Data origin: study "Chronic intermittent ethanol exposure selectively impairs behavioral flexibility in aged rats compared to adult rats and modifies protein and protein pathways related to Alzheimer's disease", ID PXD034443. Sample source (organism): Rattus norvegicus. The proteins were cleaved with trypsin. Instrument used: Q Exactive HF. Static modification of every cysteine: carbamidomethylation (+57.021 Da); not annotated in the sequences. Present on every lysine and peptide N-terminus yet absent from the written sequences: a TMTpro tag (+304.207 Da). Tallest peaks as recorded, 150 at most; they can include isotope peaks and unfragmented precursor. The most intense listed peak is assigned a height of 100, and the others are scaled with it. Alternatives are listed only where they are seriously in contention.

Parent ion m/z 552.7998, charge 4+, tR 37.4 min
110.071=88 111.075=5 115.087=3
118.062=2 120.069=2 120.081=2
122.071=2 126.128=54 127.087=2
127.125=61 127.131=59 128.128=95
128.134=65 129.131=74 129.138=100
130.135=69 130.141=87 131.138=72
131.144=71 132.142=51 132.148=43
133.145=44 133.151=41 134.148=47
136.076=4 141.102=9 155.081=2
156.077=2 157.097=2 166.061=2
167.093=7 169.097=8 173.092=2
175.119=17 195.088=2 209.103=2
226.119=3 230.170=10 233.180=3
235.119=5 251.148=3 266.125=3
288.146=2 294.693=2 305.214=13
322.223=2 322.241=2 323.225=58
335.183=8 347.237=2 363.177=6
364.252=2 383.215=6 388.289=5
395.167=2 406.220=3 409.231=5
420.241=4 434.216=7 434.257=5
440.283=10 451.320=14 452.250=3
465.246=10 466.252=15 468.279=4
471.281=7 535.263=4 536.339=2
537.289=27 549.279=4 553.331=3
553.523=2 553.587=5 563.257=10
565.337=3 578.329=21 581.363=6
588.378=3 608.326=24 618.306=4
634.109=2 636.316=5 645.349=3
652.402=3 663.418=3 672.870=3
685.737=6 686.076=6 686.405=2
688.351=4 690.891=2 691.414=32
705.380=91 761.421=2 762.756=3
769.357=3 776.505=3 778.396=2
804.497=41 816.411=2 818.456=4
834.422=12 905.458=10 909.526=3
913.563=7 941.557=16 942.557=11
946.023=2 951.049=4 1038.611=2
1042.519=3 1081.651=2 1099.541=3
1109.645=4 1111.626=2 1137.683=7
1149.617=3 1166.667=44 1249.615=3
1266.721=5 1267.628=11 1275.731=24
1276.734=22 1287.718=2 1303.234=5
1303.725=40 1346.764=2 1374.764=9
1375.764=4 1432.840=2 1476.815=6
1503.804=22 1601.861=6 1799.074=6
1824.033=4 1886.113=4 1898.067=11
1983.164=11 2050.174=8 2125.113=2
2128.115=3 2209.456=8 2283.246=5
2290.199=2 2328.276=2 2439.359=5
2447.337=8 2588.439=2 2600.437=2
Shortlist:
  CLLLHPAGHAEPAAGPHR - high, 99%
PTMs: only the fixed ones
Formula: C91[13C]7H155N29[15N]2O25S
Bond coverage: 16 of 17
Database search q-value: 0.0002
Species: Rattus norvegicus
Precursor neutral mass: 2207.170 Da
Ion assignments: 175.119 = y1; 409.231 = y3; 466.252 = y4; 537.289 = y5; 608.326 = y6; 705.380 = y7; 834.422 = y8; 905.458 = y9; 1042.519 = y10; 1099.541 = y11; 1267.628 = y13; 465.246 = b1; 578.329 = b2; 691.414 = b3; 804.497 = b4; 941.557 = b5; 471.281 = b5++; 1038.611 = b6; 1109.645 = b7; 1166.667 = b8; 1303.725 = b9; 1374.764 = b10; 1503.804 = b11; 688.351 = y7-NH3; 816.411 = y8-H2O; 1249.615 = y13-H2O; 663.418 = a3; 776.505 = a4; 913.563 = a5; 1081.651 = a7; 1275.731 = a9; 1346.764 = a10; 127.087 = internal GP-CO; 141.102 = internal PA-CO; 155.081 = internal GP; 167.093 = internal GH-CO; 169.097 = internal PA; 195.088 = internal GH; 209.103 = internal HA; 226.119 = internal PAG; 235.119 = internal HP; 251.148 = internal LH; 266.125 = internal AGH; 363.177 = internal HPAG; 395.167 = internal GHAE; 434.216 = internal PAGHA; 563.257 = internal PAGHAE; 110.071 = immonium H; 305.214 = tag ion; 126.128 = tag reporter; 127.125 = tag reporter; 127.131 = tag reporter; 128.128 = tag reporter; 128.134 = tag reporter; 129.131 = tag reporter; 129.138 = tag reporter; 130.135 = tag reporter; 130.141 = tag reporter; 131.138 = tag reporter; 131.144 = tag reporter; 132.142 = tag reporter; 132.148 = tag reporter; 133.145 = tag reporter; 133.151 = tag reporter; 134.148 = tag reporter; 111.075 = immonium H isotope; 942.557 = b5 isotope; 1276.734 = a9 isotope; 1375.764 = b10 isotope